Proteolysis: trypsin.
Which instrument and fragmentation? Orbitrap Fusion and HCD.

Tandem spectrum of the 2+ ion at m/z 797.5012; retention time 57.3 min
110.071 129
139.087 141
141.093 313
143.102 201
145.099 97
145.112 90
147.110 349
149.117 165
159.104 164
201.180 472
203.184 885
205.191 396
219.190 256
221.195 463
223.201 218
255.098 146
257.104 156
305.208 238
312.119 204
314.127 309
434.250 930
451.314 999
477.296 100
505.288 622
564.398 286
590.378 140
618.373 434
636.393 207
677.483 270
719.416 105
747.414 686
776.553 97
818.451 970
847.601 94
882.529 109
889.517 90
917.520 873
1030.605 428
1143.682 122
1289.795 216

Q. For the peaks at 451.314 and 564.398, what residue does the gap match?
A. A gap of 113.084 fits leucine or isoleucine (L/I), residue mass 113.084.

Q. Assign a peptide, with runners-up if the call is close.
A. [iTRAQ8plex]-EALEAVLIK[iTRAQ8plex]
Match confidence: firm, 99%

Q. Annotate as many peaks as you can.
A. 434.250 [b1] | 451.314 [y1] | 477.296 [a2] | 505.288 [b2] | 564.398 [y2] | 590.378 [a3] | 618.373 [b3] | 677.483 [y3] | 719.416 [a4] | 747.414 [b4] | 776.553 [y4] | 818.451 [b5] | 847.601 [y5] | 917.520 [b6] | 1030.605 [b7] | 1143.682 [b8]